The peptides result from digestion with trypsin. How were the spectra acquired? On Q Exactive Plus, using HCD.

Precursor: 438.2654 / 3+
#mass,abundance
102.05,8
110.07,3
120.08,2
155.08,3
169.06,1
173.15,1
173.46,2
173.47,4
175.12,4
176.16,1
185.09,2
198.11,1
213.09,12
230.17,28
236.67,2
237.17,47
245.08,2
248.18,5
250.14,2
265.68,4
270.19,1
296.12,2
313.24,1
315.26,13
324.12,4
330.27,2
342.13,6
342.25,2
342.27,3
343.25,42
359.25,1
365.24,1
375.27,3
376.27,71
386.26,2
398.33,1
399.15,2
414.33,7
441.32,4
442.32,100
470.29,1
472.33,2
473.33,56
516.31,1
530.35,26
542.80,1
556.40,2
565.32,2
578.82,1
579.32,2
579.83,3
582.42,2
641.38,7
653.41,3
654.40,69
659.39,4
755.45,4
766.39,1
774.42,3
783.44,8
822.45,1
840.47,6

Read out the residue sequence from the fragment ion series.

With m/z 438.2654 and charge 3+, the precursor has a neutral mass of 1311.774 Da.

y ions, from the C-terminus, starting at water plus a proton (19.018):
y1 376.27: +357.25 = K(+229.16)
y2 473.33: +97.06 = P
y3 530.35: +57.02 = G
y4 659.39: +129.04 = E
y5 774.42: +115.03 = D
From the final y ion to the whole peptide (MH+): 538.36 = unidentified residues

b series | from N-terminus | start H+ (1.007):
b1 343.25: +342.24 = L/I with the terminal +229.16
b2 442.32: +99.07 = V
b4 654.40: +212.08 = a gap that could be D + P
b5 783.44: +129.04 = E
b6 840.47: +57.03 = G
Whole peptide (MH+, less water) minus the last b ion: 454.30 = a gap that could be K(+229.16) + P

b 442.32 plus y 774.42 differs from the neutral mass plus two protons by 97.05 = P

Answer: the peptide is (tmt)-IVPDEGPK(tmt), with calculated mass 1311.780 Da. The steps do not tell L from I, so the letters chosen there are not shown by the ladders.

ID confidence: 0.99
Identified fragments:
* 376.27 = y1 +K(tmt)
* 473.33 = y2 +P
* 237.17 = y2(2+)
* 530.35 = y3 +G
* 265.68 = y3(2+)
* 659.39 = y4 +E
* 774.42 = y5 +D
* 343.25 = b1 +(tmt)-I
* 442.32 = b2 +V
* 654.40 = b4 +PD
* 783.44 = b5 +E
* 840.47 = b6 +G
* 359.25 = y1-NH3
* 641.38 = y4-H2O
* 822.45 = b6-H2O
* 315.26 = a1
* 414.33 = a2
* 755.45 = a5
* 155.08 = internal GP
* 185.09 = internal PD-CO
* 213.09 = internal PD
* 245.08 = internal DE
* 324.12 = internal PDE-H2O
* 342.13 = internal PDE
* 399.15 = internal PDEG
* 102.05 = immonium E
* 230.17 = tag ion